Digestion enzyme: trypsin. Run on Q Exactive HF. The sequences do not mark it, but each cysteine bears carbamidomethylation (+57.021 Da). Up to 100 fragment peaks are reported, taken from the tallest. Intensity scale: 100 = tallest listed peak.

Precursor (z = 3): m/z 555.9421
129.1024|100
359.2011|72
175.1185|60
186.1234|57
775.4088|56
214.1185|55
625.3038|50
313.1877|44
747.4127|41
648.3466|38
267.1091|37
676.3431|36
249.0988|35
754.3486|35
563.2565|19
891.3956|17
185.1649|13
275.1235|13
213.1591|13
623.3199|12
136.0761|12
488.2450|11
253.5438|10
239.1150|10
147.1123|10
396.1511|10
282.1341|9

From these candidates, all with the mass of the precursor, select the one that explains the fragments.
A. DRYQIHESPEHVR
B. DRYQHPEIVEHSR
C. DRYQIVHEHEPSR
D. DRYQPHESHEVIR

Choose C, DRYQIVHEHEPSR. Tally of matched b and y ions: 4 for A, 3 for B, 10 for C and 3 for D.

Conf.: 0.99
Ions assigned: 136.0761 immonium Y, 175.1185 y1, 185.1649 int(IV-28), 213.1591 int(IV), 239.1150 int(HE-28), 249.0988 int(HE-18), 267.1091 int(HE), 282.1341 b4^2+, 359.2011 y3, 396.1511 int(EHE), 488.2450 y4, 563.2565 b4, 625.3038 y5, 648.3466 a5, 676.3431 b5, 747.4127 a6, 754.3486 y6, 775.4088 b6, 891.3956 y7